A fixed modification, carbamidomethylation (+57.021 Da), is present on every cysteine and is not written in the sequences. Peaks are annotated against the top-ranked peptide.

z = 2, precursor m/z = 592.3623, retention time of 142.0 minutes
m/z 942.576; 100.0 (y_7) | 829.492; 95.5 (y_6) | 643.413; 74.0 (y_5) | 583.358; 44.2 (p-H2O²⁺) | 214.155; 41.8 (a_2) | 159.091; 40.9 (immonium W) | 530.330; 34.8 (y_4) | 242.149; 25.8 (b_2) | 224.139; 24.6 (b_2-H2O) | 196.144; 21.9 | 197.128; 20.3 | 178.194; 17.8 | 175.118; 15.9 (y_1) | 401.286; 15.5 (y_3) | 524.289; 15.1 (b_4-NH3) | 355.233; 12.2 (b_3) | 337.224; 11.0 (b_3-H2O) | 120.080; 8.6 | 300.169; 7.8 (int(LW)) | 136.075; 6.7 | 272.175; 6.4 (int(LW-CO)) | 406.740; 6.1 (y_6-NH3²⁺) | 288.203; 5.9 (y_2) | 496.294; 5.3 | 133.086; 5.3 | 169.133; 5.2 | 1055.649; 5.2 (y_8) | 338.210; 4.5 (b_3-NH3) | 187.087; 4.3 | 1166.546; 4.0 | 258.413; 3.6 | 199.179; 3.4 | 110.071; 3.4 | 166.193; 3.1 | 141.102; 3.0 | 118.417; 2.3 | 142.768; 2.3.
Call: QLLWLELLR (confidence 99%)
Modified residues: none
Formula: C57H94N14O13
Calculated monoisotopic mass: 1182.7125 Da
Precursor mass error: -2.1 ppm
Bond coverage: 8 of 8
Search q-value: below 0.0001
Source protein: Proline dehydrogenase 1, mitochondrial (PRODH, O43272)
Residues the ladder does not order: none

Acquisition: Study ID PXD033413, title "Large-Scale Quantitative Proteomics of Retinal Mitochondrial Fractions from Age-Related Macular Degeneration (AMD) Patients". Taxon: Homo sapiens. The sample: material: retinal pigment epithelium, organelle-enriched fraction; clinical group: early AMD (Minnesota Grading System stage 2). The digest was prepared with trypsin. Mass spectrometer used: Orbitrap Fusion Lumos.